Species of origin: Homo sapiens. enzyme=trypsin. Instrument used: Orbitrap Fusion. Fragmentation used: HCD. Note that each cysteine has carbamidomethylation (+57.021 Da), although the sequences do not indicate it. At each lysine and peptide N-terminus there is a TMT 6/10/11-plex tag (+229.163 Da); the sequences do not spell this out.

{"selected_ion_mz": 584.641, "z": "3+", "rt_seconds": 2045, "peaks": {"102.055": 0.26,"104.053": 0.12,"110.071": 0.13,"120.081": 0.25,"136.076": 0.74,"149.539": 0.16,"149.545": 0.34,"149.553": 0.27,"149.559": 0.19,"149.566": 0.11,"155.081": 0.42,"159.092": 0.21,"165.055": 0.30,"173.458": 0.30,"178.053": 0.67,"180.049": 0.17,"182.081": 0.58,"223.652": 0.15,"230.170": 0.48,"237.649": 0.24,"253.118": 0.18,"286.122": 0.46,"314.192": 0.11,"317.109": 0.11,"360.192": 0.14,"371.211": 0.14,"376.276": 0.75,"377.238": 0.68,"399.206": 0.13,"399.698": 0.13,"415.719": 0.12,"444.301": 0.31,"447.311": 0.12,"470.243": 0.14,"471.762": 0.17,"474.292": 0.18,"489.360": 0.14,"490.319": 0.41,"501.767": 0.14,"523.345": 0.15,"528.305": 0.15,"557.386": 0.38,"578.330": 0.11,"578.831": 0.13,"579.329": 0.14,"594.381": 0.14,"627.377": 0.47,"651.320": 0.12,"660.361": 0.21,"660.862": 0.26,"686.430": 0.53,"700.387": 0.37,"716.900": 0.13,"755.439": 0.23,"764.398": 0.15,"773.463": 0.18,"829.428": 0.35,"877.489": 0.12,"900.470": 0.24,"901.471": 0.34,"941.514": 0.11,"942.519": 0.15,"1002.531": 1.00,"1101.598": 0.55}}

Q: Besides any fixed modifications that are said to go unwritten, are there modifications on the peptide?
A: None to report.

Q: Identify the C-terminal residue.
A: Tyrosine [Y].

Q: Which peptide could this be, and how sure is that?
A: TILESNDVPGMLAY (99%)

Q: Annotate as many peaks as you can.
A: 182.081 [y1] | 253.118 [y2] | 651.320 [y6] | 444.301 [b2] | 557.386 [b3] | 686.430 [b4] | 773.463 [b5] | 1002.531 [b7] | 1101.598 [b8] | 286.122 [internal-PGM] | 317.109 [internal-SND] | 399.206 [internal-PGML] | 470.243 [internal-PGMLA] | 102.055 [E immonium] | 104.053 [M immonium] | 136.076 [Y immonium] | 230.170 [tag ion]

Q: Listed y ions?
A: y1, y2 and y6.